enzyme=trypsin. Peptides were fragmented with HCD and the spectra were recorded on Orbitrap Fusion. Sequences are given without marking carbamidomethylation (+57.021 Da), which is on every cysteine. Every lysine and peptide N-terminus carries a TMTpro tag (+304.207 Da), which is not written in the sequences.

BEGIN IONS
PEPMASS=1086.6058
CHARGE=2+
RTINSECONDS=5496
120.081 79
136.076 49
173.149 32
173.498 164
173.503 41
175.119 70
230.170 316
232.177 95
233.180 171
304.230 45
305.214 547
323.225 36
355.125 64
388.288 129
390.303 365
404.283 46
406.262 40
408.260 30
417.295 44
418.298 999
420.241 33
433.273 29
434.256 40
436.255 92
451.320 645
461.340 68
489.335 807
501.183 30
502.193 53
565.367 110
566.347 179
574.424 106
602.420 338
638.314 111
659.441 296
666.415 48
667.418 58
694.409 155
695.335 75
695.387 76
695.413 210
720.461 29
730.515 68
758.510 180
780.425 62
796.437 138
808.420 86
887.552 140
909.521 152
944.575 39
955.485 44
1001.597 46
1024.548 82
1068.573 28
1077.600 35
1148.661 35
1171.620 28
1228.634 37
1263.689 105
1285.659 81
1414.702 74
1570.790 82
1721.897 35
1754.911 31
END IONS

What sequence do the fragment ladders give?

Given a precursor m/z of 1086.6058 and a charge of 2+, the neutral mass equals 2171.197 Da.

y ladder, read from the C-terminal end, beginning with water plus a proton (19.018):
y1 451.320: +432.302 = K(+304.21)
y2 566.347: +115.027 = D
y3 695.387: +129.040 = E
y4 796.437: +101.050 = T
y5 909.521: +113.084 = L/I
y6 1024.548: +115.027 = D
y7 1171.620: +147.072 = F
y8 1228.634: +57.014 = G
y9 1285.659: +57.025 = G
y10 1414.702: +129.043 = E
y? 1570.790: +156.088 = a gap consistent with R, or G + V
y? 1754.911: +184.121 = a gap consistent with A + L/I
From the last y ion to the whole peptide (MH+): 417.29 = L/I with the terminal +304.21

The b ions, taken from the N-terminus, build up from a proton (1.007):
b1 418.298: +417.291 = L/I with the terminal +304.21
b2 489.335: +71.037 = A
b3 602.420: +113.085 = L/I
b4 659.441: +57.021 = G
b5 758.510: +99.069 = V
b6 887.552: +129.042 = E
b7 944.575: +57.023 = G
b8 1001.597: +57.022 = G
b9 1148.661: +147.064 = F
b10 1263.689: +115.028 = D
b? 1721.897: +458.208 = an unassigned stretch
Delta (MH+ - H2O - last b): 432.30 = K(+304.21)

The peptide that matches is LAIGVEGGFDLTEDK, with a calculated mass of 2171.197 Da. The steps do not tell L from I, so the letters chosen there are not shown by the ladders.

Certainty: firm, 99%
Identified fragments: 120.081 = imm. F, 305.214 = intact tag, 390.303 = a1, 418.298 = b1, 451.320 = y1, 461.340 = a2, 489.335 = b2, 566.347 = y2, 574.424 = a3, 602.420 = b3, 659.441 = b4, 695.387 = y3, 730.515 = a5, 758.510 = b5, 796.437 = y4, 887.552 = b6, 909.521 = y5, 944.575 = b7, 1001.597 = b8, 1024.548 = y6, 1077.600 = prec-18^2+, 1148.661 = b9, 1171.620 = y7, 1228.634 = y8, 1263.689 = b10, 1285.659 = y9, 1414.702 = y10, 1570.790 = y12, 1721.897 = b14, 1754.911 = y14